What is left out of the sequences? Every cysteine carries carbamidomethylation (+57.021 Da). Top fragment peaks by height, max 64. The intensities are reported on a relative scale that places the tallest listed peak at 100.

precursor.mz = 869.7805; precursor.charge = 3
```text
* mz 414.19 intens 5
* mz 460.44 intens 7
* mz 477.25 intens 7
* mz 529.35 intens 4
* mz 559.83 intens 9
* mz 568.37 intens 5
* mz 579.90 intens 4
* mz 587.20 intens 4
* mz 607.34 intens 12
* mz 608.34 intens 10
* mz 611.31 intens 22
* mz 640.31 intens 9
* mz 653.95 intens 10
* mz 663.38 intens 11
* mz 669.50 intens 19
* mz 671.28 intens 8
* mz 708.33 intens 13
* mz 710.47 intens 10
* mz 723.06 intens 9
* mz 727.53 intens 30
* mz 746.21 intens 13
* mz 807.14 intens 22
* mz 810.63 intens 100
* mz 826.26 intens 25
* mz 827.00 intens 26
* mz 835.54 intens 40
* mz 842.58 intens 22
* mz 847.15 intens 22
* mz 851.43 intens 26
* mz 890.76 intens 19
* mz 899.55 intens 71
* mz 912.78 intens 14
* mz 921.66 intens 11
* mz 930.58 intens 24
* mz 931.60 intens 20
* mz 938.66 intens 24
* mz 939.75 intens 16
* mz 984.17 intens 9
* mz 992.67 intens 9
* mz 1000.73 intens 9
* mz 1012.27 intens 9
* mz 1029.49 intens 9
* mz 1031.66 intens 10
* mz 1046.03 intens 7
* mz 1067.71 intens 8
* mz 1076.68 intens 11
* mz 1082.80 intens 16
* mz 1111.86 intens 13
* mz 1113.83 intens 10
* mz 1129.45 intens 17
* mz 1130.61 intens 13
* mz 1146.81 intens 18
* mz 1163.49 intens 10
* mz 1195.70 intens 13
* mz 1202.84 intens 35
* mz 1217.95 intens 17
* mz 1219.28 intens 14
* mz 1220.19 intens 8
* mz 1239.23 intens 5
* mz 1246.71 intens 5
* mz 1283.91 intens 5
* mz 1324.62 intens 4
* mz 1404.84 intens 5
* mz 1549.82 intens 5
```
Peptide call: RGEPQTPTQESLESEQPPVSLLGK
Confidence: high, 90%
Calculated monoisotopic mass: 2606.3188 Da | Error: +0.3 ppm | Backbone bonds with an ion: 10 of 23 | Taxon: Mus musculus | Residues whose order the peaks leave open: R1-Q5, P7-Q9, E10-L12, P17-V19, S20-L22, G23-K24
Interpreted peaks: 568.37 is b5, 653.95 is b12-H2O++, 669.50 is b6, 727.53 is b13++, 807.14 is y15++, 810.63 is y8, 835.54 is b15++, 899.55 is b16++, 912.78 is y17-H2O++, 921.66 is y17++ or y9-NH3, 938.66 is y9, 939.75 is y9 M+1, 1046.03 is b19++, 1067.71 is y10, 1202.84 is b22++, 1283.91 is y12, 1324.62 is b12

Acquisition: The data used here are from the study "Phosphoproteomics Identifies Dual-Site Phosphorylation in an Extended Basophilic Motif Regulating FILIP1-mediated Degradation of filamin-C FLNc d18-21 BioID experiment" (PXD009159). The specimen is from Mus musculus. Triple SILAC C2 myotubes with electrical pulse stimulation for 4 h, 50 µM biotin for 24 h, lysates mixed 1:1:1, streptavidin bead capture, on-bead trypsin digestion, nano-RPLC C18 on LTQ Orbitrap Elite with CID. Experimental condition: strain: C2; material: myotubes; treatment: electrical pulse stimulation 4 h; time: differentiation day 4; extract: streptavidin pull-down of biotinylated proteins; mixed conditions: BirA* control, BirA*-FLNc d18-21 with biotin, BirA*-FLNc d18-21 without biotin. The enzyme used for digestion was trypsin. Acquisition instrument: LTQ Orbitrap Elite. Fragment masses are of low resolution, good to about 0.5 m/z.